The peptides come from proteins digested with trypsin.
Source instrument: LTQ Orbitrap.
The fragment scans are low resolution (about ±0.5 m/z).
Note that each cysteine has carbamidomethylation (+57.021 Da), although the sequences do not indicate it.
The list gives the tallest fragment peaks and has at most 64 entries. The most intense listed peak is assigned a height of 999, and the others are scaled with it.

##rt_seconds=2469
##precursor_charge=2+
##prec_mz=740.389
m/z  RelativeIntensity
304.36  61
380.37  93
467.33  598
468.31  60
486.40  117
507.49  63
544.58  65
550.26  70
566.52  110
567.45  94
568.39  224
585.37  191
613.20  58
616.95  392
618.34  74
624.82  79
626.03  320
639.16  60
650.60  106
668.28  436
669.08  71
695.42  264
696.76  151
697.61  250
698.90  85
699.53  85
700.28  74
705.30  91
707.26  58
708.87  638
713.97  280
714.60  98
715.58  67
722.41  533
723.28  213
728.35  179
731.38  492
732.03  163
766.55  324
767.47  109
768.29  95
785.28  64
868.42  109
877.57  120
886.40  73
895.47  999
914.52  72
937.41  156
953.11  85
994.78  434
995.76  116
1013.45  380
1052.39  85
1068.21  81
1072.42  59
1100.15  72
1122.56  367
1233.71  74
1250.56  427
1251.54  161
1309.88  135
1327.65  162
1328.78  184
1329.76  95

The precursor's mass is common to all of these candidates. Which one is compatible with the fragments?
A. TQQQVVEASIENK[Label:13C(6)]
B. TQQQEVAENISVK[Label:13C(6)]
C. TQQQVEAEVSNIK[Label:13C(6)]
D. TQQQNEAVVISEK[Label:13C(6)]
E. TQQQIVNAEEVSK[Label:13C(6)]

TQQQVEAEVSNIK[Label:13C(6)], labeled C. Matched ions (b and y): 8 for A, 12 for B, 18 for C, 6 for D and 8 for E.

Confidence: almost certain, 99%
Ion assignments: 380.37 y3; 467.33 y4; 486.40 b4; 566.52 y5; 568.39 b5-NH3; 585.37 b5; 626.03 y11^2; 695.42 y6; 731.38 prec-H2O^2; 766.55 y7; 767.47 y7 iso1; 785.28 b7; 886.40 a8; 895.47 y8; 914.52 b8; 994.78 y9; 995.76 y9 iso1; 1013.45 b9; 1072.42 a10; 1122.56 y10; 1233.71 y11-NH3; 1250.56 y11; 1251.54 y11 iso1; 1327.65 b12